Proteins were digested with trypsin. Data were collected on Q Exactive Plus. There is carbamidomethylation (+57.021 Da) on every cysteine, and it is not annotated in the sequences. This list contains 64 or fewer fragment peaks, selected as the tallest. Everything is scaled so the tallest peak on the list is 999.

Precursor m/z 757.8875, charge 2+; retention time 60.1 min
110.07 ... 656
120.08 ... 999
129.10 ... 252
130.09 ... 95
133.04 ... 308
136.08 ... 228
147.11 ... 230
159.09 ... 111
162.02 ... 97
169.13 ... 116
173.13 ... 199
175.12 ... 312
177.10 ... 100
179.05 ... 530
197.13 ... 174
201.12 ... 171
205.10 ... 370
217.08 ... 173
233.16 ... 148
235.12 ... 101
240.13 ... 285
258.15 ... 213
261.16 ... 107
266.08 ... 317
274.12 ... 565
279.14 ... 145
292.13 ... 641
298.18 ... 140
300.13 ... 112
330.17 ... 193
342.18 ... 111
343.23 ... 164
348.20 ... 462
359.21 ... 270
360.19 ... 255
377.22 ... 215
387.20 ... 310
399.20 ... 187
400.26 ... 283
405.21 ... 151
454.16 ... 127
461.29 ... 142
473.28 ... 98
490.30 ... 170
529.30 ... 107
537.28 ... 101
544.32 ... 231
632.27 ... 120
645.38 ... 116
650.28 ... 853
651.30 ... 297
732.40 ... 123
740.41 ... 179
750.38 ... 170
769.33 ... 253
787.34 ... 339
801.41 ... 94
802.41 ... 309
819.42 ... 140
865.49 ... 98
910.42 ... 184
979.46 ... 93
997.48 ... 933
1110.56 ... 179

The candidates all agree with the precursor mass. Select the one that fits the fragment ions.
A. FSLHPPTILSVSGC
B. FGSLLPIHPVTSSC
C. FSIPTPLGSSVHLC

B, that is, FGSLLPIHPVTSSC. Matches (b and y ions) = 1 for A, 11 for B and 2 for C.

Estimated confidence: very high, 99%
Ions assigned: 179.05 y1; 266.08 y2; 454.16 y4; 650.28 y6; 787.34 y7; 997.48 y9; 1110.56 y10; 205.10 b2; 292.13 b3; 405.21 b4; 865.49 b8; 632.27 y6-H2O; 769.33 y7-H2O; 979.46 y9-H2O; 274.12 b3-H2O; 387.20 b4-H2O; 177.10 a2; 377.22 a4; 169.13 internal PV-CO; 173.13 internal SL-CO; 197.13 internal PV; 201.12 internal SL; 235.12 internal HP; 240.13 internal GSL-H2O; 258.15 internal GSL; 298.18 internal PVT; 348.20 internal PIH; 461.29 internal LPIH; 544.32 internal PIHPV; 110.07 imm. H; 120.08 imm. F; 133.04 imm. C(cam)